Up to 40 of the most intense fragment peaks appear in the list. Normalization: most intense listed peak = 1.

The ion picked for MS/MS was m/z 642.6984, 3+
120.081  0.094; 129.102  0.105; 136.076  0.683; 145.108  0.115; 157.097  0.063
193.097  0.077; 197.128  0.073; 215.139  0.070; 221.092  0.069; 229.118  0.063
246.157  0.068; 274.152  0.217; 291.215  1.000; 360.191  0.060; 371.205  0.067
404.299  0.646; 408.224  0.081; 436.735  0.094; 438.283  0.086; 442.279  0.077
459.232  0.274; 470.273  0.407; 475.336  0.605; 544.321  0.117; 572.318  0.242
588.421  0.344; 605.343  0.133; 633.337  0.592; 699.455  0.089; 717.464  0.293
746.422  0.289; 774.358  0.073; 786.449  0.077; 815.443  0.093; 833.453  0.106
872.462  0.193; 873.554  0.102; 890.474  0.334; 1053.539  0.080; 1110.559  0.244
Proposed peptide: (itraq4)-EPVYLSGYGVELAIK(itraq4) - 99%
Modifications: an iTRAQ 4-plex tag on the N-terminus and an iTRAQ 4-plex tag on K15; Elemental formula: C85[13C]6H144N18[15N]2O25; Calculated monoisotopic mass: 1925.0754 Da; Mass error: -1.0 ppm; Explained intensity: 86%; Cleavages seen: 14 of 14; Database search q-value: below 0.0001; Protein: UDP-glucose:glycoprotein glucosyltransferase 1 (Uggt1, Q6P5E4); Observed mass: 1925.073 Da
What each peak is:
mz,ion
291.215,y1
136.076,immonium Y
404.299,y2
475.336,y3
633.337,b4
470.273,b3
588.421,y4
890.474,b7
717.464,y5
746.422,b5
1110.559,b9
274.152,b1
872.462,b7-H2O
605.343,a4
145.108,cleaved tag
833.453,b6
129.102,int. GV-CO
873.554,y7
815.443,b6-H2O
699.455,y5-H2O
1053.539,b8
442.279,a3
193.097,int. GY-CO
197.128,int. PV
221.092,int. GY
246.157,a1
371.205,b2
157.097,int. GV
229.118,int. VE
360.191,int. PVY

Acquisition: The specimen is from Mus musculus. Sample details: material: sperm; itraq mix: Cmtm4 knockout and wild type. Cleavage enzyme: trypsin. Acquisition instrument: Q Exactive.